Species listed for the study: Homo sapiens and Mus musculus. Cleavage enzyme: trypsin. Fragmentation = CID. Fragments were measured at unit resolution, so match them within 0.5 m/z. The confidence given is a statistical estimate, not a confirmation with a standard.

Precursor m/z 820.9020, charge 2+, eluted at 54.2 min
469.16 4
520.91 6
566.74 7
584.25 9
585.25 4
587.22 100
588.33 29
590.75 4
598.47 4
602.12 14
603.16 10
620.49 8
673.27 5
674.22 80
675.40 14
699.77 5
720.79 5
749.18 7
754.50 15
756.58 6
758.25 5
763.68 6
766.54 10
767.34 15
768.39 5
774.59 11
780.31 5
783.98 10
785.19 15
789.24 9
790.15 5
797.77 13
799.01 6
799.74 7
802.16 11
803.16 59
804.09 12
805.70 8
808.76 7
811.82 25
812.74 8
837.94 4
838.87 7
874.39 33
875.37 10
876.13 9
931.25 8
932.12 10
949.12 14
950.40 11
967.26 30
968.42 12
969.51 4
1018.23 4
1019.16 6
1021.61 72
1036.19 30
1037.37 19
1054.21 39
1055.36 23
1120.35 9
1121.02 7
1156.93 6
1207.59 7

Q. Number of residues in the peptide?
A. The peptide is 15 residues long.

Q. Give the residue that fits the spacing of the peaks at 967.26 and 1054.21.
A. Gap of 86.95 observed, consistent with residue mass 87.03 for serine (S).

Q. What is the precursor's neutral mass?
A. Result 1639.789 Da; calc: (m/z − 1.00728) × 2.

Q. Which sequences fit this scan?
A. DSGSSSVFAESPGGK(tmt) (very strong)

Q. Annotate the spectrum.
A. 587.22 = y4; 674.22 = y5 +S; 803.16 = y6 +E; 874.39 = y7 +A; 1021.61 = y8 +F; 1120.35 = y9 +V; 1207.59 = y10 +S; 520.91 = b6; 767.34 = b8 +VF; 967.26 = b10 +AE; 1054.21 = b11 +S; 602.12 = b7-H2O; 749.18 = b8-H2O; 949.12 = b10-H2O; 1036.19 = b11-H2O; 811.82 = prec-H2O^2; 588.33 = y4 M+1; 675.40 = y5 M+1; 768.39 = b8 M+1; 804.09 = y6 M+1; 875.37 = y7 M+1; 968.42 = b10 M+1; 1037.37 = b11-H2O M+1; 1055.36 = b11 M+1

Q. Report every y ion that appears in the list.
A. y4, y5, y6, y7, y8, y9 and y10.

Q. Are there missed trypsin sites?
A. None were missed.

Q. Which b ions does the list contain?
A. b6, b8, b10 and b11.